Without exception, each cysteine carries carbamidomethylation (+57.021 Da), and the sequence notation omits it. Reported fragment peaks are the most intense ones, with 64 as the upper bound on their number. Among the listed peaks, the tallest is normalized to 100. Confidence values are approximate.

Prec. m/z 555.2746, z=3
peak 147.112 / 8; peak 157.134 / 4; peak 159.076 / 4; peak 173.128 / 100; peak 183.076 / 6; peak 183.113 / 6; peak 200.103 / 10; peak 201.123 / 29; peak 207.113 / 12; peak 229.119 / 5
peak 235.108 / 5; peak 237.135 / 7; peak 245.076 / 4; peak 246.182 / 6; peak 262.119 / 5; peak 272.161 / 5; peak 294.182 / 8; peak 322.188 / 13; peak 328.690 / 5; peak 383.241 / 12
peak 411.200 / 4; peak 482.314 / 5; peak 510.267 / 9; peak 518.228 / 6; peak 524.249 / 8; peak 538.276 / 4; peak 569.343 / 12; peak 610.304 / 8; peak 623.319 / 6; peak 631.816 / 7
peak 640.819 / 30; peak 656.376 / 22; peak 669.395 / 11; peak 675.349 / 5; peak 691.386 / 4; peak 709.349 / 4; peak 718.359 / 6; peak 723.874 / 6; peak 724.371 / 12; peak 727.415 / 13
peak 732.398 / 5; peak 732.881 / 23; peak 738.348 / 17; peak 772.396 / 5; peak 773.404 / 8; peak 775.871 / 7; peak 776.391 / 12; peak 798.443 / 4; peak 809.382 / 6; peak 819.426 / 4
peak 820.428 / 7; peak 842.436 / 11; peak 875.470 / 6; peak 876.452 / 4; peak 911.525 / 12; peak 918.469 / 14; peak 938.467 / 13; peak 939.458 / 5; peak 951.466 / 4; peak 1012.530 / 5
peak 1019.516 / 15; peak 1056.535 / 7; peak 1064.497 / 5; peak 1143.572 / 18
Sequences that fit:
1) IDESSLTGESDQVRK | 0.90
PTMs: none
Molecular formula: C67H114N20O29
Error: -2.5 ppm
Share of listed intensity explained: 16%
Bond coverage: 6 of 14
Species: Homo sapiens
Order not fixed by the main ion series: E3-L6, G8-E9, S10-R14
Fragment annotation:
147.112 y1+ +K
732.398 y6+
918.469 y8+ +GE
1019.516 y9+ +T
510.267 y9++
718.359 y13++
775.871 y14++ +D
229.119 b2+ +ID
709.349 y13-H2O++
201.123 a2+
Probably mixed in: TVAIHSDVDASSVHVK (3+), giving y2+ 246.182, b3+ 272.161, y3+ 383.241, y4+ 482.314, y5+ 569.343, y6+ 656.376, y7+ 727.415, y8+ 842.436, b9+ 938.467, y10+ 1056.535, y11+ 1143.572

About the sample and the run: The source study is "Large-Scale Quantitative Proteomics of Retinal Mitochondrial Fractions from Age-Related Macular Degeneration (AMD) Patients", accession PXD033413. Sample: Homo sapiens. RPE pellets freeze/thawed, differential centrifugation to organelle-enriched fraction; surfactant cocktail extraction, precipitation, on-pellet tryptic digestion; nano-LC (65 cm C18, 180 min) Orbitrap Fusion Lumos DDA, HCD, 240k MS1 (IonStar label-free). Conditions of this sample: material: retinal pigment epithelium, organelle-enriched fraction; clinical group: early AMD (Minnesota Grading System stage 2). Peptides were produced with trypsin as the protease. What were the spectra measured on? Orbitrap Fusion Lumos.